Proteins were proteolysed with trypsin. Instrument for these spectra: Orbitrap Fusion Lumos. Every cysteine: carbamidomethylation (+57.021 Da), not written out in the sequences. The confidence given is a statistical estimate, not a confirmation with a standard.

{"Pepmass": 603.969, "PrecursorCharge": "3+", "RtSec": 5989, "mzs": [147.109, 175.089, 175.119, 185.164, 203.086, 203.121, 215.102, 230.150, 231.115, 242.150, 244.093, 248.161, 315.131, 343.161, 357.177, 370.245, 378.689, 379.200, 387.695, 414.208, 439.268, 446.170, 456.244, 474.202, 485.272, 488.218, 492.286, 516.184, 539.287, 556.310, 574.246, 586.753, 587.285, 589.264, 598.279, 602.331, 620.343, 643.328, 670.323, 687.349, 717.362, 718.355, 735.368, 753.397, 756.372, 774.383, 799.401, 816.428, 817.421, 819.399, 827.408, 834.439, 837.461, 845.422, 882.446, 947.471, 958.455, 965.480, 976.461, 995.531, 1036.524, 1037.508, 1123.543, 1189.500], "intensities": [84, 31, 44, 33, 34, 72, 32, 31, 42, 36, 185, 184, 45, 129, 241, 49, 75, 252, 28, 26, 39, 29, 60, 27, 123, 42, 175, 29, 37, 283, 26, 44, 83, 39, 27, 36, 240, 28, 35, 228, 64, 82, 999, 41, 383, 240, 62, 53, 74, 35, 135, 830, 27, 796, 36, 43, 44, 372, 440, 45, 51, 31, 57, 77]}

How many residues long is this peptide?
The peptide has 16 residues.

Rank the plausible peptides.
KLQDAMSAMVDQLMTK, 0.99

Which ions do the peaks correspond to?
y2 248.161 | y3 379.200 | y4 492.286 | y5 620.343 | y6 735.368 | y7 834.439 | y8 965.480 | y9 1036.524 | y10 1123.543 | b3 370.245 | b4 485.272 | b5 556.310 | b6 687.349 | b7 774.383 | b7²⁺ 387.695 | b8 845.422 | b9 976.461 | y2-H2O 230.150 | y5-H2O 602.331 | y6-H2O 717.362 | y7-H2O 816.428 | y7-NH3 817.421 | y8-H2O 947.471 | b5-NH3 539.287 | b6-NH3 670.323 | b7-H2O 756.372 | b7-H2O²⁺ 378.689 | b8-H2O 827.408 | b8-H2O²⁺ 414.208 | b9-H2O 958.455 | internal AM-CO 175.089 | internal AM 203.086 | internal MV-CO 203.121 | internal VD 215.102 | internal MV 231.115 | internal LQ 242.150 | internal QD 244.093 | internal QDA 315.131 | internal VDQ 343.161 | internal LQD 357.177 | internal QDAM 446.170 | internal VDQL 456.244 | internal MVDQ 474.202 | internal DQLM 488.218

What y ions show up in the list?
y2, y3, y4, y5, y6, y7, y8, y9 and y10.

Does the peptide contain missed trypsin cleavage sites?
Yes, 1: after K1.

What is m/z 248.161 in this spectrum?
The m/z 248.161 peak is y2, meaning the last 2 residues (TK), charge 1+.

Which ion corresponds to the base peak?
That's y6 at m/z 735.368, in other words the last 6 residues (DQLMTK), charge 1+.